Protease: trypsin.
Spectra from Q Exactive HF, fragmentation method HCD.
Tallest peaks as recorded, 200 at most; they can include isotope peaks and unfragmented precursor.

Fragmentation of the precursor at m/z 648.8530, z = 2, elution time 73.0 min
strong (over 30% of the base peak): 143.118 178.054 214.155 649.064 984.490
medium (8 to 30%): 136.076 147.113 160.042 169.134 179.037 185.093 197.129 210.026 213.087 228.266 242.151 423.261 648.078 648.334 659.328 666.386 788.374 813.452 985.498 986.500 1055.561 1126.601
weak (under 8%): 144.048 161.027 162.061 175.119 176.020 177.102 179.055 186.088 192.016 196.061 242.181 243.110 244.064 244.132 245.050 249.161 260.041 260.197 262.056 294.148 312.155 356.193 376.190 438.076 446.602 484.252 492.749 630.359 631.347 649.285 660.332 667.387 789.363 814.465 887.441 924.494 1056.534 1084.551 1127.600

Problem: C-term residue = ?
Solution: K, lysine.

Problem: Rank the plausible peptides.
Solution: [Carbamidomethyl]-LANQFSGVYIK
Confidence: probable, 90%

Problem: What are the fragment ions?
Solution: 147.11 y1 | 260.20 y2 | 423.26 y3 | 666.39 y6 | 813.45 y7 | 1055.56 y9 | 1126.60 y10 | 242.15 b2 | 356.19 b3 | 484.25 b4 | 924.49 y8-NH3 | 143.12 a1 | 214.16 a2 | 244.13 SGV internal | 136.08 Y immonium | 667.39 y6 isotope | 1127.60 y10 isotope

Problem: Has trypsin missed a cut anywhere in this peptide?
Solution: No site was missed.

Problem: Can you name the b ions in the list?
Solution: b2, b3 and b4.

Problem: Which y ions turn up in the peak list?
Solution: y1, y2, y3, y6, y7, y9 and y10.